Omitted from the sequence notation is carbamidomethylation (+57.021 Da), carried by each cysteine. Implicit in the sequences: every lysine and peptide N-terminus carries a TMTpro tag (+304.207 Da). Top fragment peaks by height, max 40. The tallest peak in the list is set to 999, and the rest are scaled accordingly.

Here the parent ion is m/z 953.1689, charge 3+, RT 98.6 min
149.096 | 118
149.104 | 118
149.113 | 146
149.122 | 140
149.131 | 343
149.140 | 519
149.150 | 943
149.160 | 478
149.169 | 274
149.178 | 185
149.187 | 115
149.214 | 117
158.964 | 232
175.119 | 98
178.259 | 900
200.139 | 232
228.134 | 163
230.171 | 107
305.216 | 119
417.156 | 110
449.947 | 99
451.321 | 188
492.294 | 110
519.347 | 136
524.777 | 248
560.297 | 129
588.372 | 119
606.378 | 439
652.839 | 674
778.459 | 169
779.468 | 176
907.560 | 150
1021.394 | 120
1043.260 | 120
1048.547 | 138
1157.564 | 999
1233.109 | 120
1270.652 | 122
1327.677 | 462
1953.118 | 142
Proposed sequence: TLSPSEEAQGLLGLPSMAAEVEAPR
Reliability: strong
Mods: only the fixed ones
Precursor error: -0.5 ppm
Matched intensity: 26%
Source protein: 3',5'-cyclic-AMP phosphodiesterase 4A (Pde4a, O89084)
Measured neutral mass: 2856.485 Da
Residues the ladder does not order: T1-L2, P4-E7, A8-L12, P15-P24
Interpreted peaks: 1157.564: y11, 1327.677: y13, 606.378: b3, 1048.547: b7, 519.347: b2, 1270.652: y12, 588.372: b3-H2O, 305.216: intact tag, 175.119: y1

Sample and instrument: The sample was sourced from Mus musculus. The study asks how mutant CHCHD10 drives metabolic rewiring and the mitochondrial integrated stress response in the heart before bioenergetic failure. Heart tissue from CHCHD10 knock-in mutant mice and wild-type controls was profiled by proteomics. The digest was prepared with trypsin. Instrument used: Orbitrap Fusion Lumos. Fragmentation used: HCD.